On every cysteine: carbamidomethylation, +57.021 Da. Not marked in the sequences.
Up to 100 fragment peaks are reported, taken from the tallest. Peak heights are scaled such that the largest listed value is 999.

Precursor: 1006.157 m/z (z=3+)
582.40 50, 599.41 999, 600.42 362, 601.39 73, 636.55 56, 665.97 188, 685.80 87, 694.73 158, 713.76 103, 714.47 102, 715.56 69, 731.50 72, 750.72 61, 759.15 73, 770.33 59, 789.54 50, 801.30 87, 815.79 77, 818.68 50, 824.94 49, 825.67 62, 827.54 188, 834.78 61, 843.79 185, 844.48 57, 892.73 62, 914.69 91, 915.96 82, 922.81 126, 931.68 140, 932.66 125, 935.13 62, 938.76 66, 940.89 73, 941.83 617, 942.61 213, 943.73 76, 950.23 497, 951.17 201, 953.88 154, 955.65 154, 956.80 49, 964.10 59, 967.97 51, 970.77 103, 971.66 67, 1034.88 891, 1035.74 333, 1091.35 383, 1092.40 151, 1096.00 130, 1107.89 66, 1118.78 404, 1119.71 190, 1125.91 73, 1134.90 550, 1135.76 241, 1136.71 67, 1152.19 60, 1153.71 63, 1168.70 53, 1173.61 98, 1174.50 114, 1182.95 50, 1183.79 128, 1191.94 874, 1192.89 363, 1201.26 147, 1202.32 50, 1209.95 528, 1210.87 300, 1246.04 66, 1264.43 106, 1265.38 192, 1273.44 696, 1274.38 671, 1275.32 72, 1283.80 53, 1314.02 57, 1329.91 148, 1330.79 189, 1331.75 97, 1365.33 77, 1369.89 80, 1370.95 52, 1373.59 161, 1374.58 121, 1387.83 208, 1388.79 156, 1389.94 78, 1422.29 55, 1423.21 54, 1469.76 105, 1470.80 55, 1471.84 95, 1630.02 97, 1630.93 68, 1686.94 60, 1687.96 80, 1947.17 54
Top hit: no reliable match

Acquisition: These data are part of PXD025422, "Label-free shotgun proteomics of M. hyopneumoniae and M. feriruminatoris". The study's record names Mesomycoplasma hyopneumoniae 232 and Mycoplasma feriruminatoris. Conditions of this sample: strain: 232; material: cells; medium: Hayflick medium without glucose with 0.5% sodium pyruvate; time: 48 h growth. The protease here was trypsin. Spectra were recorded on LTQ Orbitrap Velos using CID fragmentation. The fragment scans are low resolution (about ±0.5 m/z).